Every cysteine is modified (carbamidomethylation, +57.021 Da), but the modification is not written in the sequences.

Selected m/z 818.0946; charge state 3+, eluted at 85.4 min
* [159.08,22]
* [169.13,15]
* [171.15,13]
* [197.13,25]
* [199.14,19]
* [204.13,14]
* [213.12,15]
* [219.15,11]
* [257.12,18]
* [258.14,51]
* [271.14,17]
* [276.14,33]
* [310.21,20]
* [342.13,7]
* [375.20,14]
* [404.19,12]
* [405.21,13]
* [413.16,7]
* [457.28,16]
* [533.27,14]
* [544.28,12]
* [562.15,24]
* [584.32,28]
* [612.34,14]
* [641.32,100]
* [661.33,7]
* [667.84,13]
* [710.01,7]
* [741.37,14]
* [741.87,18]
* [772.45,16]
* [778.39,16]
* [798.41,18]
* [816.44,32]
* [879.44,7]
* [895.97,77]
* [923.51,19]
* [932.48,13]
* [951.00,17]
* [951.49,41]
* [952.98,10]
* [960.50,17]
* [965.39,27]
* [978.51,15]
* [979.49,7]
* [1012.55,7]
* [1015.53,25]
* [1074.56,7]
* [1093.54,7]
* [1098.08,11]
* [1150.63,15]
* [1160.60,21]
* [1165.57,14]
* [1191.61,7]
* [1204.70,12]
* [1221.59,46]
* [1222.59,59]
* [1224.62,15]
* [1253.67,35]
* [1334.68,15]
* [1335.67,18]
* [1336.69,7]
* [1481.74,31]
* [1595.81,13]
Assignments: 204.13 = y2, 544.28 = y6, 641.32 = y7, 778.39 = y8, 879.44 = y9, 978.51 = y10, 1093.54 = y11, 1221.59 = y13, 1334.68 = y14, 667.84 = y14(2+), 1481.74 = y15, 741.37 = y15(2+), 895.97 = y18(2+), 159.08 = b2, 258.14 = b3, 405.21 = b4, 533.27 = b5, 661.33 = b6, 960.50 = y10-H2O, 951.00 = y19-H2O(2+), 951.49 = y19-NH3(2+), 1015.53 = y20-NH3(2+), 169.13 = internal-PV-CO, 197.13 = internal-PV, 257.12 = internal-QQ, 276.14 = internal-FQ, 310.21 = internal-PVI, 375.20 = internal-VFQ, 404.19 = internal-FQQ, 457.28 = internal-PVIF, 741.87 = y15(2+) 13C, 1222.59 = y13 13C, 1335.67 = y14 13C
Best hit: SAVFQQPVIFLGADVTHPPAGDGK selected as M+1 (confidence 90%)
Cleavages seen: 15 of 23 | Protein match: Protein argonaute-1 (AGO1, Q9UL18) | Position in protein: 582-605 | Observed mass: 2451.262 Da (M+1 peak) | Stretches of unproven order: S1-A2, P7-I9, G12-A13, P19-D22, G23-K24

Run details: The biological source of the sample is Homo sapiens. Sample conditions: strain: NB4; material: cells; medium: RPMI-1640; method: label-free nanoLC-MS/MS, Q Exactive, Top10 HCD. Cleaved with trypsin. Note that fragmentation was by HCD.